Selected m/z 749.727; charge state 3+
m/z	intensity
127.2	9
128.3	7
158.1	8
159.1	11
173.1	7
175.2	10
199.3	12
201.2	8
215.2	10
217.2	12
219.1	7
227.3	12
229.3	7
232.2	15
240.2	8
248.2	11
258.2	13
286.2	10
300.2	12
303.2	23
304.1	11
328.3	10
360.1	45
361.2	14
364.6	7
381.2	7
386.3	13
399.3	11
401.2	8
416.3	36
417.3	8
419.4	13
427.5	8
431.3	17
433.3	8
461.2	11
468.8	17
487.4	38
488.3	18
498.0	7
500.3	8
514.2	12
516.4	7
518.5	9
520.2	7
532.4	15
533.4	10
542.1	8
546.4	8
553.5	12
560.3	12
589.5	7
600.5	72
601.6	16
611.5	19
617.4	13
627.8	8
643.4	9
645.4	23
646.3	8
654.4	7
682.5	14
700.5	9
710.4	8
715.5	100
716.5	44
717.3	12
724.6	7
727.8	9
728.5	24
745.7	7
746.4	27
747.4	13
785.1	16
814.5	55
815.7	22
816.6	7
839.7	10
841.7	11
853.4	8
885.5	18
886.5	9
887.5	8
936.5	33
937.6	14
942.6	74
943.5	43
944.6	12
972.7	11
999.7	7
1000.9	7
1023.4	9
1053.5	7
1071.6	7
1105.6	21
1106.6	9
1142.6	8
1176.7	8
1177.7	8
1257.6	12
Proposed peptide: LLTAM[Oxidation]VTPFDAEGAVDLALAGR [very strong]
Monoisotopic mass: 2246.1617 Da; Matched intensity: 54%; Cleavages seen: 19 of 21; Residues the ladder does not order: P8-F9
Ions assigned:
m/z 715.5: y7
m/z 942.6: y10
m/z 600.5: y6
m/z 814.5: y8
m/z 716.5: y7 isotope
m/z 943.5: y10 isotope
m/z 487.4: y5
m/z 416.3: y4
m/z 746.4: b7
m/z 728.5: b7-H2O
m/z 645.4: b6
m/z 303.2: y3
m/z 1105.6: b10
m/z 885.5: y9
m/z 601.6: y6 isotope
m/z 232.2: y2
m/z 617.4: a6
m/z 747.4: b7 isotope
m/z 300.2: a3
m/z 1257.6: y13
m/z 227.3: b2
m/z 199.3: a2
m/z 399.3: b4
m/z 175.2: y1
m/z 286.2: y3-NH3
m/z 328.3: b3
m/z 1106.6: b10 isotope
m/z 886.5: y9 isotope
m/z 417.3: y4 isotope
m/z 158.1: y1-NH3
m/z 646.3: b6 isotope
m/z 1176.7: b11
m/z 546.4: b5
m/z 1142.6: y12
m/z 999.7: b20-H2O++
m/z 1071.6: y11

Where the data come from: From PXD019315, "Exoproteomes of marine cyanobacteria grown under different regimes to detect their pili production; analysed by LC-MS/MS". This one is from Synechococcus sp. The protein sample was treated with trypsin for digestion. Instrument = Orbitrap Fusion; fragmentation = HCD. Expect fragment mass errors of up to 0.5 m/z.